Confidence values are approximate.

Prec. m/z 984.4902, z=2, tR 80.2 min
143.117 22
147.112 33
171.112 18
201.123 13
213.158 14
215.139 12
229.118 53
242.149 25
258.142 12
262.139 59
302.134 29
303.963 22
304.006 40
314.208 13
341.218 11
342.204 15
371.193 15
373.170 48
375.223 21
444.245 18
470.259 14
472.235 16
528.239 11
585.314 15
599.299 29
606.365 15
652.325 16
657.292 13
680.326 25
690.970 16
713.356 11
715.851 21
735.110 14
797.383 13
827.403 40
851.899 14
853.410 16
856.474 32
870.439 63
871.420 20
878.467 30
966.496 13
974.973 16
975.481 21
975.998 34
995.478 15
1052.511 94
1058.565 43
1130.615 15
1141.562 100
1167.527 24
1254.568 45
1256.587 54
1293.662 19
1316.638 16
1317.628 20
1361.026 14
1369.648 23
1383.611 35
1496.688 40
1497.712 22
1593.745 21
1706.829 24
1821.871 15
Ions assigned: y1 147.112; a2 201.123; b2 229.118; int LQ 242.149; y2 262.139; a3 314.208; b3 342.204; int ELQ 371.193; y3 375.223; b4 470.259; b5 599.299; y5 652.325; b12^2+ 715.851; b13^2+ 797.383; b7 827.403; y7-NH3 853.410; y7 870.439; parent-H2O^2+ 975.481; y9 1141.562; y10 1256.587; b11 1316.638; y11 1369.648; b13 1593.745; b14 1706.829; b15 1821.871
Top hit: VELQELN(deam)DRFANYIDK (probable)
Calculated monoisotopic mass: 1966.9636 Da | Share of listed intensity explained: 44% | Bond coverage: 12 of 15 | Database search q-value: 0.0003 | Neutral mass: 1966.966 Da | Residues the ladder does not order: V1-E2, D8-R9, F10-A11

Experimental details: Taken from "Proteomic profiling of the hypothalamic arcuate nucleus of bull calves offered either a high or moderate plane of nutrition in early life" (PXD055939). The sample is from Bos taurus. The digestion used trypsin. Instrument and fragmentation method: Q Exactive HF, HCD.